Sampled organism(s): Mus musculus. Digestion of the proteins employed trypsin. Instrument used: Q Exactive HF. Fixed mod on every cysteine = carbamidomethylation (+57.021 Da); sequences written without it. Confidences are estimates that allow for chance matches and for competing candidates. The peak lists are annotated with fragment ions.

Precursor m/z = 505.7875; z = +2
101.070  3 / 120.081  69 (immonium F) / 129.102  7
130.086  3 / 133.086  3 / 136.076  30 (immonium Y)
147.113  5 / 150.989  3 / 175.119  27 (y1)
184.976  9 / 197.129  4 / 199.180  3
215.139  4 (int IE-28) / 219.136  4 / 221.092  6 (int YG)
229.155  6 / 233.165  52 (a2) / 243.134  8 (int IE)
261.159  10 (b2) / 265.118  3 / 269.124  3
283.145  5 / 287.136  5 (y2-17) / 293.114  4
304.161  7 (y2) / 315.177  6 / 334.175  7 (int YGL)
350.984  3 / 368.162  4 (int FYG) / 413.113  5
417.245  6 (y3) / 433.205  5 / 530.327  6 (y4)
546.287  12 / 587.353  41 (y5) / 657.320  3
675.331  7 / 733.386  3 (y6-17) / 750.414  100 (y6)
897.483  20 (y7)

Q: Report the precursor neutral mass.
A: 1009.560 Da, calculated as (m/z − 1.00728) × 2.

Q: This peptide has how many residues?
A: 8 residues in total.

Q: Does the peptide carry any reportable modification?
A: No, there is none to report.

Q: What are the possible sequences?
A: LFYGLIER
Probability: 99%
Close rivals: none close

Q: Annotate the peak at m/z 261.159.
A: m/z 261.159 is assigned as b2, that is, the first 2 residues (LF), charge 1+.

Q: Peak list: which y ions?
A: y1, y2, y3, y4, y5, y6 and y7.